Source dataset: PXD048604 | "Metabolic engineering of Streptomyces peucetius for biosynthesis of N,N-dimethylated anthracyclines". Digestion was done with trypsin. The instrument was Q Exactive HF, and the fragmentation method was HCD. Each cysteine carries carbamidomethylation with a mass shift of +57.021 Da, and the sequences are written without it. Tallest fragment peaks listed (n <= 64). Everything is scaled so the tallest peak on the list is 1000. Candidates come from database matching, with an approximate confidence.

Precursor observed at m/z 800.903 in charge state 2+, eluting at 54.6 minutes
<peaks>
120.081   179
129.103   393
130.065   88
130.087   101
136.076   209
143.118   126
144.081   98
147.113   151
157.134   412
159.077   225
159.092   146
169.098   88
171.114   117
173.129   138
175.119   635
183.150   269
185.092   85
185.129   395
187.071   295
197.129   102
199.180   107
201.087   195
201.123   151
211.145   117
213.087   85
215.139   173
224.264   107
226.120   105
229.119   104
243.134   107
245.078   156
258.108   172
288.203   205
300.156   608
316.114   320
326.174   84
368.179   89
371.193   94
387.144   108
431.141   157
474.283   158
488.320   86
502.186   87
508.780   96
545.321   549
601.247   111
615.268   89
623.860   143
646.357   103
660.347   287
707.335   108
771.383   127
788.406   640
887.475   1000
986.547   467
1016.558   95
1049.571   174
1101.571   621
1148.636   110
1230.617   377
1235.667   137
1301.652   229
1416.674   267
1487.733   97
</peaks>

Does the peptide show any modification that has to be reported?
No.

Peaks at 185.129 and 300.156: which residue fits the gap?
Measured gap 115.027 versus residue mass 115.027: a match to aspartate (D).

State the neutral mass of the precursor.
By the relation M = (m/z − 1.00728) × 2, M is 1599.791 Da.

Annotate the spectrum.
175.119  y1 +R
288.203  y2 +L
474.283  y3 +W
545.321  y4 +A
660.347  y5 +D
788.406  y6 +Q
887.475  y7 +V
986.547  y8 +V
1101.571  y9 +D
1230.617  y10 +E
1301.652  y11 +A
1416.674  y12 +D
185.129  b2 +IA
300.156  b3 +D
371.193  b4 +A
615.268  b6 +ED
771.383  y6-17
157.134  a2
159.077  internal AD-28
187.071  internal AD
201.087  internal AE
245.078  internal ED
258.108  internal ADA
316.114  internal DAE
431.141  internal DAED
159.092  W immonium

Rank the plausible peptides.
IADAEDVVQDAWLR [0.99]

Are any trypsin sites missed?
It has none.